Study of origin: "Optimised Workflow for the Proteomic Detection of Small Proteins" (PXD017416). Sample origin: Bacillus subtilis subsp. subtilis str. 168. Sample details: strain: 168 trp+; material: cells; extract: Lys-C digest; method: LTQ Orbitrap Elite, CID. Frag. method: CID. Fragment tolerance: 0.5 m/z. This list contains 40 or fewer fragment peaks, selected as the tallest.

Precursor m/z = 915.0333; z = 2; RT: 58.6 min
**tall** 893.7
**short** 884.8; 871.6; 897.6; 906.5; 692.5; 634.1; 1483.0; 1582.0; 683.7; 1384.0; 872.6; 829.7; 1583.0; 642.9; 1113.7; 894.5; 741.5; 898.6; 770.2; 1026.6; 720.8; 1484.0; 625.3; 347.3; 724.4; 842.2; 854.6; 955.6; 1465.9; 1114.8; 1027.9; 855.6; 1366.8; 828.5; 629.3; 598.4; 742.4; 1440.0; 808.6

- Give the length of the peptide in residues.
  A total of 17 residues.

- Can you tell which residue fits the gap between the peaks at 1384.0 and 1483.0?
  The separation is 99.0, consistent with valine (V) at residue mass 99.1.

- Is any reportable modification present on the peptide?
  Yes, carbamylation on K12.

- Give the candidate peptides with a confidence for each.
  #1 STQIAQLGRASK[+43.0058]VVVTK | strong

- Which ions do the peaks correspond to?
  y3 at 347.3, y16^2 at 871.6, b9 at 955.6, b10 at 1026.6, b11 at 1113.7, b13 at 1384.0, b14 at 1483.0, b15 at 1582.0, b16^2 at 842.2, b7-H2O at 724.4, b13-NH3 at 1366.8, b14-NH3 at 1465.9, b11 M+1 at 1114.8, b14 M+1 at 1484.0, b15 M+1 at 1583.0

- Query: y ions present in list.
  y3 and y16.

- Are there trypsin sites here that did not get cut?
  n = 1; after R9.